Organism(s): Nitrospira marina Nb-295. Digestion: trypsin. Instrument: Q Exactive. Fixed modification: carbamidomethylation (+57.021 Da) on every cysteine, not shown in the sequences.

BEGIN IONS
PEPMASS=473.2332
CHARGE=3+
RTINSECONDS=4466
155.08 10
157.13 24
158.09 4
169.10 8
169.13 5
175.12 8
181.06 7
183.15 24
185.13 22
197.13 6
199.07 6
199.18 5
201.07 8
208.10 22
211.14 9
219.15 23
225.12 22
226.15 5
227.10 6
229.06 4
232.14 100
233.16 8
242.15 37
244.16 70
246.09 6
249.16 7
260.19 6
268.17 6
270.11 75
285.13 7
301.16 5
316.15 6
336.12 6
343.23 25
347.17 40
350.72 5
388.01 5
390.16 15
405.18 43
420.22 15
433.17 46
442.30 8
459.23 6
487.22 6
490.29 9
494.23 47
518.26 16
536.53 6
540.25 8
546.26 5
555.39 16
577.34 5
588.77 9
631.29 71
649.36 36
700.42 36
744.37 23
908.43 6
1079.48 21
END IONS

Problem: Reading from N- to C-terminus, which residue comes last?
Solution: Arginine, written R.

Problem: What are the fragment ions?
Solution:
* 158.09 = y_1-NH3+
* 175.12 = y_1+
* 225.12 = b_2-NH3+
* 232.14 = y_2+
* 242.15 = b_2+
* 270.11 = int(PGD)
* 316.15 = y_5++
* 336.12 = int(GDY)
* 347.17 = y_3+
* 433.17 = int(PGDY)
* 494.23 = y_4+
* 540.25 = y_9++
* 588.77 = y_10++
* 631.29 = y_5+
* 744.37 = y_6+
* 1079.48 = y_9+

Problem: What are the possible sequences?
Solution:
- LQPGDYIHFN[+0.9840]GR | 99%

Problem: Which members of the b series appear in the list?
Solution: b2.